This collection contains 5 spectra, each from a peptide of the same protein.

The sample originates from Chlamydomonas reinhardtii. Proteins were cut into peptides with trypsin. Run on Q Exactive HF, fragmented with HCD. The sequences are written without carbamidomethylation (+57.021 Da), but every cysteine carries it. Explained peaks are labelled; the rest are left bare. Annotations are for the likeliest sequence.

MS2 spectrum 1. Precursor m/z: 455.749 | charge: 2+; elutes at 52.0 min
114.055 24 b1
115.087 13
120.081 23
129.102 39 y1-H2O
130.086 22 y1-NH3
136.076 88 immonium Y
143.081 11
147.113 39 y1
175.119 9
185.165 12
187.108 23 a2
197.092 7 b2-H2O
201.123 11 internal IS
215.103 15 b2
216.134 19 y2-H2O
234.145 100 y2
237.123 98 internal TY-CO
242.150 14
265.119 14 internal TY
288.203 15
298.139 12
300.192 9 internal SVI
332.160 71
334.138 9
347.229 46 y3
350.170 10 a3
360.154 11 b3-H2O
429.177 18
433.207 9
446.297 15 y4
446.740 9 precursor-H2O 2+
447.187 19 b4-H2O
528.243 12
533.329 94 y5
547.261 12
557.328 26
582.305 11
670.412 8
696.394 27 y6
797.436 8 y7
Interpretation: (ac)-ATYSVISK (high, 99%)

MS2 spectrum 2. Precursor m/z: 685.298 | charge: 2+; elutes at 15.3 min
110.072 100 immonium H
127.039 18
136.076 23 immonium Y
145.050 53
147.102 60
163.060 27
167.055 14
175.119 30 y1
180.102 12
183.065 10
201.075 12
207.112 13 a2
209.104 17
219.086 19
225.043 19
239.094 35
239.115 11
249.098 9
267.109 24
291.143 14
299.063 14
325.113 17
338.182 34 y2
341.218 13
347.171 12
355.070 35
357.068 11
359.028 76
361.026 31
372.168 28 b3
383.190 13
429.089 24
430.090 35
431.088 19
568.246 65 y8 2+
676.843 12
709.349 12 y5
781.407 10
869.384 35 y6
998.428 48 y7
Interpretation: YAHECIEEYR (high, 99%)

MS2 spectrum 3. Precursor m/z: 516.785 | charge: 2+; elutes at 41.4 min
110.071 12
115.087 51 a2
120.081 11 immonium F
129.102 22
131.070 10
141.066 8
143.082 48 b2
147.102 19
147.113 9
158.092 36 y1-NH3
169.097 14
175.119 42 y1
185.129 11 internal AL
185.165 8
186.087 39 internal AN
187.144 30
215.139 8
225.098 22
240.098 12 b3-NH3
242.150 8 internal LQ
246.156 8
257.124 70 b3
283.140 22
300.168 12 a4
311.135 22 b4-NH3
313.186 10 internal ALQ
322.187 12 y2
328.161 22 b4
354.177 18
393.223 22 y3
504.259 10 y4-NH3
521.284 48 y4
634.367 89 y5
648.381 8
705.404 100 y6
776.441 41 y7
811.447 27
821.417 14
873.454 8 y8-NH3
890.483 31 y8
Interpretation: AANAALQAFR (high, 99%)

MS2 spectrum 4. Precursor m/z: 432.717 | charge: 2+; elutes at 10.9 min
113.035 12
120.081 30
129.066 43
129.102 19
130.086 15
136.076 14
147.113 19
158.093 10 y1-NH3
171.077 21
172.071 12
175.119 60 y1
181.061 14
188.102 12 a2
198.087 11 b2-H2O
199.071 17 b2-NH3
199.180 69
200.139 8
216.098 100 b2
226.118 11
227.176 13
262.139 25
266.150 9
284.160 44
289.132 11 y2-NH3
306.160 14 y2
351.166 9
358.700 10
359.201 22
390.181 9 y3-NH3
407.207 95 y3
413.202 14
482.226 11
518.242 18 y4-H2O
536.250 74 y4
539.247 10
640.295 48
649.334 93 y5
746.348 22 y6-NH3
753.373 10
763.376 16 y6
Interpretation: TNLETMR (high, 99%)

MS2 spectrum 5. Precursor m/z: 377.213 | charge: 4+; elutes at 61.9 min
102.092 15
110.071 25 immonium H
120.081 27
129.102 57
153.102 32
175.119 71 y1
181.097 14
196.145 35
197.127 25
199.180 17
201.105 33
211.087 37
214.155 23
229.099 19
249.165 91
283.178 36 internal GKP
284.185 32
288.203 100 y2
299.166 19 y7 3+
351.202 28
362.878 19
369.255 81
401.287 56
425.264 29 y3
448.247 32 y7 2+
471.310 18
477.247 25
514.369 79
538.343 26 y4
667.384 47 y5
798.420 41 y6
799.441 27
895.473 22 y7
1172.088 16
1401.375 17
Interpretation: QGKPTVPMELHLR (high, 99%)

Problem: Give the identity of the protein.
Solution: Trichohyalin-plectin-homology domain-containing protein (CHLRE_02g078550v5, A0A2K3E0E3).

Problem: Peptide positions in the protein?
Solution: ATYSVISK (2-9), AANAALQAFR (230-239), YAHECIEEYR (430-439), QGKPTVPMELHLR (441-453), TNLETMR (456-462).

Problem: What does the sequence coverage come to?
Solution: 48 of 462 residues, which is 10%.